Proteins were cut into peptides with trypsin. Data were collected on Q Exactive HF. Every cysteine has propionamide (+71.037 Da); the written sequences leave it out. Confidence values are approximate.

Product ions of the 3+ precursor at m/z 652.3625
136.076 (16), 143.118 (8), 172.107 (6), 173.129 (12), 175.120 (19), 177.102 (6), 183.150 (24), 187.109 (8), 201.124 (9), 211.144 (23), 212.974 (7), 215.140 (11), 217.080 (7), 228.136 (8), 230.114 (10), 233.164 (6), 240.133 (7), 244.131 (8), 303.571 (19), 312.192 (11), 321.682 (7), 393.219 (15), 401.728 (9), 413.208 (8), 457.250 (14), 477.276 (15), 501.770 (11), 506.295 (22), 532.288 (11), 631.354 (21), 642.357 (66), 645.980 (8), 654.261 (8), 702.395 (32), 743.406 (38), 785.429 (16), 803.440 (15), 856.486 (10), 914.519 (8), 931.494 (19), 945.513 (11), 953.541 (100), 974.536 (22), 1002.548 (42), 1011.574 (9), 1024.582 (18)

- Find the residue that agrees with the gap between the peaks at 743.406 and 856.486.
  The two peaks differ by 113.080; this matches leucine or isoleucine (L/I), residue mass 113.084.

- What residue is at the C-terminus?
  Arginine, symbol R.

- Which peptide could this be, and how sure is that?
    LRFDVATQAPLTPEQLR	99%

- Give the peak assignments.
  953.541  y8
642.357  y5
1002.548  b9
743.406  y6
702.395  b6
183.150  int PL-CO
211.144  int PL
974.536  a9
631.354  b5
931.494  b8
175.120  y1
1024.582  y9
785.429  b7-H2O
393.219  b7-H2O++
477.276  y8++
803.440  b7
457.250  b8-H2O++
312.192  int PLT
215.140  int LT
501.770  b9++
532.288  b4
230.114  int TQ
856.486  y7
321.682  y5++

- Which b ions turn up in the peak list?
  b4, b5, b6, b7, b8 and b9.

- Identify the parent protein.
  Alanine--tRNA ligase (AARS2, A0AAA9SW81), residues 665 to 681.

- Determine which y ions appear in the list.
  y1, y5, y6, y7, y8 and y9.

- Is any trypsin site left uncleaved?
  1, namely after R2.